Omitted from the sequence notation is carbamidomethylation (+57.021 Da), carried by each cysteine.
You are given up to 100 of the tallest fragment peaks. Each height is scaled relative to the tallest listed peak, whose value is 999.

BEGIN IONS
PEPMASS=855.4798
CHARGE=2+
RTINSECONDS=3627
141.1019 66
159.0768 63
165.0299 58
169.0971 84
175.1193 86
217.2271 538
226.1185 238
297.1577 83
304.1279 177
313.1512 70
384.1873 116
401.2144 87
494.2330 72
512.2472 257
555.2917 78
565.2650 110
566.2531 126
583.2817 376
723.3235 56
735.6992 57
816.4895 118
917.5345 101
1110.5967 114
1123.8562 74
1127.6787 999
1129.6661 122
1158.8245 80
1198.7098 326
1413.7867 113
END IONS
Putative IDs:
- APQSQAPLTTTVINIR, probability 99%
Mods: none
Molecular formula: C74H128N22O24
Monoisotopic mass: 1708.9472 Da
Matched intensity: 71%
Bonds covered: 8 of 15
Cleavage: one end was not made by the enzyme
Order not shown by the fragments: A1-P2, P7-L8, T10-I15
Fragment annotation: 141.1019 is a2, 169.0971 is b2, 175.1193 is y1, 226.1185 is int(PQ), 297.1577 is b3, 313.1512 is int(PQS), 384.1873 is b4, 494.2330 is b5-H2O, 512.2472 is b5, 555.2917 is a6, 565.2650 is b6-H2O, 566.2531 is b6-NH3, 583.2817 is b6, 816.4895 is y7, 917.5345 is y8, 1127.6787 is y10, 1198.7098 is y11, 1413.7867 is y13

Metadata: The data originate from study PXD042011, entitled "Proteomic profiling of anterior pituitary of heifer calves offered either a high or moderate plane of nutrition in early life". This sample is of Bos taurus origin. Conditions of this sample: material: anterior pituitary; time: 21 weeks of age. Enzyme: trypsin. MS instrument: Q Exactive HF | fragmentation: HCD.